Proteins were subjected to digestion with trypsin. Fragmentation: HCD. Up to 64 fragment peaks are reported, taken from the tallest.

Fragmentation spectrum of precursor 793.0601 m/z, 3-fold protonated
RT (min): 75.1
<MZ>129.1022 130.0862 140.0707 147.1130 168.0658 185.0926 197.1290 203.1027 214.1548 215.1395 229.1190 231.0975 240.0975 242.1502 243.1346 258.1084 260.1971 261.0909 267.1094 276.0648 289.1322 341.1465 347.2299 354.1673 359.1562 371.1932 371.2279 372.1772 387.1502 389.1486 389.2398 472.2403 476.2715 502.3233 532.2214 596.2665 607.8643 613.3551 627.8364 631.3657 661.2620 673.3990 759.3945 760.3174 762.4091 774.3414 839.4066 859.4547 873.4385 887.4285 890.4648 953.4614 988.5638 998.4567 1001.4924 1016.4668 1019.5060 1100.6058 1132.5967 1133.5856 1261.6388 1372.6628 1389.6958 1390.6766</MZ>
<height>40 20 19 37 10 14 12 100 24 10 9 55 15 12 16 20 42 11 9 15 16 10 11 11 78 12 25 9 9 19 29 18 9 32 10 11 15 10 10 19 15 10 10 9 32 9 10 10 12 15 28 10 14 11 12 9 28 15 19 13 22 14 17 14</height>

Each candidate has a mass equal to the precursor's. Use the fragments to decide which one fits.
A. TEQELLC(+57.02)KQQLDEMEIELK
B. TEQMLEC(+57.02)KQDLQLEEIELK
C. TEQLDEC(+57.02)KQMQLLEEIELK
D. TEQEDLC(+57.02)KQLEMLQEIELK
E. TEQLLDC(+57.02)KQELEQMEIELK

Chosen: E (TEQLLDC(+57.02)KQELEQMEIELK). The number of matched b and y ions is 8 for A, 7 for B, 9 for C, 8 for D and 17 for E.

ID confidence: 99%
Labelled peaks: 129.1022 = y1-H2O, 130.0862 = y1-NH3, 147.1130 = y1, 203.1027 = a2, 214.1548 = internal-QL-CO, 215.1395 = internal-EL-CO, 229.1190 = internal-LD, 231.0975 = b2, 240.0975 = internal-EQ-H2O, 242.1502 = internal-QL, 243.1346 = internal-EL, 258.1084 = internal-EQ, 260.1971 = y2, 261.0909 = internal-ME, 276.0648 = internal-DC(+57.02), 289.1322 = internal-C(+57.02)K, 341.1465 = b3-H2O, 354.1673 = internal-ELE-H2O, 359.1562 = b3, 371.1932 = internal-EQL, 371.2279 = y3-H2O, 372.1772 = internal-ELE, 389.1486 = internal-LDC(+57.02), 389.2398 = y3, 472.2403 = b4, 502.3233 = y4, 532.2214 = internal-DC(+57.02)KQ, 613.3551 = y5-H2O, 631.3657 = y5, 759.3945 = y12++, 762.4091 = y6, 839.4066 = y13++, 873.4385 = y7-NH3, 890.4648 = y7, 953.4614 = y15++, 1001.4924 = y8-H2O, 1019.5060 = y8, 1132.5967 = y9, 1261.6388 = y10, 1372.6628 = y11-NH3, 1389.6958 = y11